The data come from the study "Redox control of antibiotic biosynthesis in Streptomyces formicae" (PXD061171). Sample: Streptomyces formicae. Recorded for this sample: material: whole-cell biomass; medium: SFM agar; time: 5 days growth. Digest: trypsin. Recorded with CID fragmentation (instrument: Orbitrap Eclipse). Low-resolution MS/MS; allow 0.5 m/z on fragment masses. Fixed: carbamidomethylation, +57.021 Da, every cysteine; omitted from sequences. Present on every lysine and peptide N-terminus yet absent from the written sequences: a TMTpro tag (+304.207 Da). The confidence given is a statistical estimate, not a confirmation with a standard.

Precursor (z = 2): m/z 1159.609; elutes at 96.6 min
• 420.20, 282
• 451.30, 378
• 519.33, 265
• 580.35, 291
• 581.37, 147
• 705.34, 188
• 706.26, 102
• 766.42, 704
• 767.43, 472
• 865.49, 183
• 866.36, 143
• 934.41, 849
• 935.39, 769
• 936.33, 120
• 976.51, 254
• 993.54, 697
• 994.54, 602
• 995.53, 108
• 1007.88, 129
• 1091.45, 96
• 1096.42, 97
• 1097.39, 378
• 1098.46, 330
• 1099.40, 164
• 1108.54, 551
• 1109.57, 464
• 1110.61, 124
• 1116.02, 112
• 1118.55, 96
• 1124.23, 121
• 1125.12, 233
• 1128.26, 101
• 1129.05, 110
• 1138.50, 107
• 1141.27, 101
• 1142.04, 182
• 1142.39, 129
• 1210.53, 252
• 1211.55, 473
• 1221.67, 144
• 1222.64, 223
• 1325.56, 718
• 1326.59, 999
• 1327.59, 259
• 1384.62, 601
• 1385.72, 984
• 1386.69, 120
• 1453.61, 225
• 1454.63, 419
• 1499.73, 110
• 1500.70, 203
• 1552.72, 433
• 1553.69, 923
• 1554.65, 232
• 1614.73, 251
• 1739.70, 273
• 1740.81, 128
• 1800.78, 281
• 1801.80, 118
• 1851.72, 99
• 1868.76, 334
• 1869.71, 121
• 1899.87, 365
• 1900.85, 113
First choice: DVWNDYIDQVWEK
Confidence in the match: 0.90
Modifications: only the fixed ones
Calculated monoisotopic mass: 2317.1876 Da
Bonds covered: 12 of 12
Protein match: GH64 domain-containing protein (KY5_7068c, A0A291QKP8)
Taxon: Streptomyces formicae
Neutral mass: 2317.203 Da
Residues whose order the peaks leave open: none
Annotated peaks: 420.20 (b1), 451.30 (y1), 519.33 (b2), 580.35 (y2), 581.37 (y2 M+1), 705.34 (b3), 706.26 (b3 M+1), 766.42 (y3), 865.49 (y4), 934.41 (b5), 976.51 (y5-17), 993.54 (y5), 1091.45 (y6-17), 1097.39 (b6), 1098.46 (b6 M+1), 1108.54 (y6), 1109.57 (y6 M+1), 1210.53 (b7), 1221.67 (y7), 1325.56 (b8), 1384.62 (y8), 1453.61 (b9), 1499.73 (y9), 1552.72 (b10)